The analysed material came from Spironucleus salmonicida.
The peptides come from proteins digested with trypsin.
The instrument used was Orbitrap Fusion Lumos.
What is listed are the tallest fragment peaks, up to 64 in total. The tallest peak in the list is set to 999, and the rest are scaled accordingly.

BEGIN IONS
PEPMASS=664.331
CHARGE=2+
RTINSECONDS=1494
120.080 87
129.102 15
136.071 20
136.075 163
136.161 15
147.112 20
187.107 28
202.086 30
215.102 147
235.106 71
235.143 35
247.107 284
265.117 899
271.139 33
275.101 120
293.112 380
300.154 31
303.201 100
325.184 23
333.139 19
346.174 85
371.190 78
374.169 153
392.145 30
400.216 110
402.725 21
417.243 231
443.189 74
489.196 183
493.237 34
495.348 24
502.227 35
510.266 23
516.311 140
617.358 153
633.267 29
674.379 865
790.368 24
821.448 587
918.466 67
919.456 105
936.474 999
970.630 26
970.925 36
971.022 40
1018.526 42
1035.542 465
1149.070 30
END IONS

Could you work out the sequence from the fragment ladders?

The precursor sits at m/z 664.331 with charge 2+, so the neutral mass is 1326.647 Da.

Beginning at water plus a proton (19.018), read the y ions from the C-terminus:
y1 147.112: +128.094 = K
y(n) 303.201: +156.089 = possibly R, or G + V
y(n) 417.243: +114.042 = N
y(n) 516.311: +99.068 = V
y(n) 617.358: +101.047 = T
y(n) 674.379: +57.021 = G
y(n) 821.448: +147.069 = F
y(n) 936.474: +115.026 = D
y(n) 1035.542: +99.068 = V
MH+ - last y ion: 292.11 = possibly E + Y

What the steps support is [gap 292.11]VDFGTVN[gap 156.089]K; they leave the rest open.

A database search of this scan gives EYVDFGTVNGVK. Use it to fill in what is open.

EY accounts for the 292.11 gap (calc. 292.106).
GV accounts for the 156.089 gap (calc. 156.090).
The peptide's calculated mass is 1326.646 Da.

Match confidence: 0.99
What each peak is:
- 120.080: imm(F)
- 129.102: y1-H2O
- 136.075: imm(Y)
- 147.112: y1
- 187.107: internal VD-CO
- 215.102: internal VD
- 265.117: a2
- 271.139: internal VNG
- 275.101: b2-H2O
- 293.112: b2
- 303.201: y3
- 374.169: b3-H2O
- 400.216: y4-NH3
- 417.243: y4
- 489.196: b4-H2O
- 516.311: y5
- 617.358: y6
- 674.379: y7
- 821.448: y8
- 918.466: y9-H2O
- 919.456: y9-NH3
- 936.474: y9
- 1035.542: y10